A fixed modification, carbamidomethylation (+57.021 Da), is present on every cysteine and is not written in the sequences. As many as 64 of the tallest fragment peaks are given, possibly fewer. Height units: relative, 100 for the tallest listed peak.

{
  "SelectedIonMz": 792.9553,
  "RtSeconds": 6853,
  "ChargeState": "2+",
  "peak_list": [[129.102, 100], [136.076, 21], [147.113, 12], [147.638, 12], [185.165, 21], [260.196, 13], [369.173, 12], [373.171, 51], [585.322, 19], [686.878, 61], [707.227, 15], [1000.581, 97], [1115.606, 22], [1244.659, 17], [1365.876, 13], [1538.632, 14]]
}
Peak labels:
147.11: y1
260.20: y2
1000.58: y9
1115.61: y10
1244.66: y11
686.88: y12^2
585.32: b5
129.10: y1-H2O
185.17: a2
373.17: internal-KED
ID: IVKEDPMLTANLLK - 90%
Modifications: none | Elemental formula: C71H125N17O21S | Monoisotopic mass: 1583.8957 Da | Precursor mass error: +0.2 ppm | Intensity explained: 83% | Backbone bonds with an ion: 6 of 13 | From protein: HDOD domain-containing protein (NAMH_1260, B9L5L5) | Measured neutral mass: 1583.896 Da | Order not shown by the fragments: I1-V2, P6-L12

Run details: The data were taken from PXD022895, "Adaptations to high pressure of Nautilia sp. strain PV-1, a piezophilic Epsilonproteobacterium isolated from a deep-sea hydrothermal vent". The biological material was derived from Nautilia sp. PV-1. Recorded for this sample: strain: PV-1; material: cells; genome: NZ_CP026530. Proteolysis: trypsin. Measurements were performed with Q Exactive HF as the instrument.